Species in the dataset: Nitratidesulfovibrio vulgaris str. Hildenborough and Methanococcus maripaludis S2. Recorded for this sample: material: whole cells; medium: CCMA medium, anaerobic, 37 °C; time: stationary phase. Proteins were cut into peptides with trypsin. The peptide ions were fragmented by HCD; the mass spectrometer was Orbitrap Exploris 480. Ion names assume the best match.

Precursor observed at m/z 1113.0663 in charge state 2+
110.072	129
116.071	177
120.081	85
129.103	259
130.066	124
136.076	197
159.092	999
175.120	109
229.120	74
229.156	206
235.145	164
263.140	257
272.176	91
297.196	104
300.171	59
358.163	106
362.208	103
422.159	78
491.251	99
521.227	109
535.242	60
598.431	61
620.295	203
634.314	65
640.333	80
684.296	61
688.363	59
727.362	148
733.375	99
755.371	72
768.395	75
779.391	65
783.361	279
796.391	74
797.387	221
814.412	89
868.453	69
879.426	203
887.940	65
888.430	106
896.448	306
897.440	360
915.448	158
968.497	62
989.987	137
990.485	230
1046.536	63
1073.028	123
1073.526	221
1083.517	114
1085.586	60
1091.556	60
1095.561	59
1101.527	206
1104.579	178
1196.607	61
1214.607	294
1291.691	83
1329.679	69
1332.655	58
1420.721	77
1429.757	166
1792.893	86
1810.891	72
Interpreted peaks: 116.071 [y1]; 229.156 [y2]; 1329.679 [y12]; 263.140 [b2]; 362.208 [b3]; 491.251 [b4]; 620.295 [b5]; 783.361 [b6]; 896.448 [b7]; 1291.691 [b11]; 1420.721 [b12]; 768.395 [b13++]; 1810.891 [b16]; 1214.607 [y11-H2O]; 1046.536 [b9-H2O]; 1792.893 [b16-H2O]; 897.440 [b16-NH3++]; 989.987 [b17-H2O++]; 990.485 [b17-NH3++]; 235.145 [a2]; 868.453 [a7]; 229.120 [int VE]; 272.176 [int WL-CO]; 297.196 [int PAK]; 300.171 [int WL]; 358.163 [int VEE]; 422.159 [int EEY]; 521.227 [int VEEY]; 535.242 [int EEYL]; 640.333 [int PAKVED]; 136.076 [immonium Y]; 159.092 [immonium W]
Peptide: YVVEEYLPAKVEDSSTWLP [very strong, 99%]
Theoretical neutral mass: 2224.0940 Da
Precursor mass error: +10.8 ppm
Matched intensity: 60%
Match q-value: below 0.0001
Species: Methanococcus maripaludis
Precursor neutral mass: 2224.118 Da